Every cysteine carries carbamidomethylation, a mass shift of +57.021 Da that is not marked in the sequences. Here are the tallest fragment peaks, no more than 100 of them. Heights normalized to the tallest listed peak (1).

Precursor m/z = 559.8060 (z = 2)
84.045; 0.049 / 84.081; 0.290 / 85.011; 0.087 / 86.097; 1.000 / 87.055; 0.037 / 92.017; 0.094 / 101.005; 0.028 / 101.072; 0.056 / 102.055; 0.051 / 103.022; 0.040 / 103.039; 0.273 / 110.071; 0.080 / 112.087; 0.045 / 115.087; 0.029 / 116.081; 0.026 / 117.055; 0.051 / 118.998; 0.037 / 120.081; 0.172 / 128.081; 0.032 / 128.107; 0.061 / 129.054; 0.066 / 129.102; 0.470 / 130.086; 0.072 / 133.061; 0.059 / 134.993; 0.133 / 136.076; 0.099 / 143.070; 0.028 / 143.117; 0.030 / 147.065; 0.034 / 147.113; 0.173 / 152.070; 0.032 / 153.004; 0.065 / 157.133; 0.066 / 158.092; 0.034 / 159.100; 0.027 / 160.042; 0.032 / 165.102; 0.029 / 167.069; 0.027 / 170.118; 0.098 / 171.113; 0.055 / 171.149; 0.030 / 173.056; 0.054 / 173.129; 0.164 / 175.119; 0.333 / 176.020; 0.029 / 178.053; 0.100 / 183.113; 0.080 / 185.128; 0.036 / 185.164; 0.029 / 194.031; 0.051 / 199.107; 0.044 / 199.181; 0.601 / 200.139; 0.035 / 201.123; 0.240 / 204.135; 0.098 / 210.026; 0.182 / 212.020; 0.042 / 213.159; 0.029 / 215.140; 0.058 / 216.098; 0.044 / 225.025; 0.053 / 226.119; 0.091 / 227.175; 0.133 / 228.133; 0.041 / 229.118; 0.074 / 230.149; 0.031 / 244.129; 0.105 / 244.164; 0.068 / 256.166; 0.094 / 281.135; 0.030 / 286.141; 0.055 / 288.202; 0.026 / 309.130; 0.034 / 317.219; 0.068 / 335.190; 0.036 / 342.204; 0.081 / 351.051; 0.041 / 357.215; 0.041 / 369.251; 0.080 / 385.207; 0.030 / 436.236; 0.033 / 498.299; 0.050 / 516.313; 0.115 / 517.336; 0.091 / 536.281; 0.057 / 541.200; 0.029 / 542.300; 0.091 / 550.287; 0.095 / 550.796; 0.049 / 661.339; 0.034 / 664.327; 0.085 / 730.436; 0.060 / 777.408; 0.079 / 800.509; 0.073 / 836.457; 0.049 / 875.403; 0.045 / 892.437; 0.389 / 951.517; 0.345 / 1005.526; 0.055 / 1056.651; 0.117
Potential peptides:
  IIDLNNTSTK, confident
Monoisotopic mass: 1117.5979 Da
Precursor mass error: -0.4 ppm
Share of listed intensity explained: 39%
Backbone bonds with an ion: 8 of 9
Protein's organism: Saccharomyces cerevisiae
Residues the ladder does not order: S8-T9
Fragment annotation: y1 147.113, y3 335.190, y4 436.236, y5 550.287, y6 664.327, y7 777.408, y8 892.437, y9 1005.526, b2 227.175, b3 342.204, y1-H2O 129.102, y1-NH3 130.086, y2-H2O 230.149, y8-NH3 875.403, a2 199.181, p-H2O 2+ 550.796, Imm-K-NH3 84.081, Imm-L/I 86.097, Imm-N 87.055

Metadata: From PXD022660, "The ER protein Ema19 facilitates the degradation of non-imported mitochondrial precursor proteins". The study's record names Chlamydomonas reinhardtii and Saccharomyces cerevisiae. Sample details: material: cell lysate; medium: full medium with 2% glucose; extract: GFP-Trap co-immunoprecipitation, on-bead tryptic digest. Digestion was done with trypsin. The instrument in this experiment was Q Exactive HF. The software merged each recognised isotope cluster into one peak at charge 1.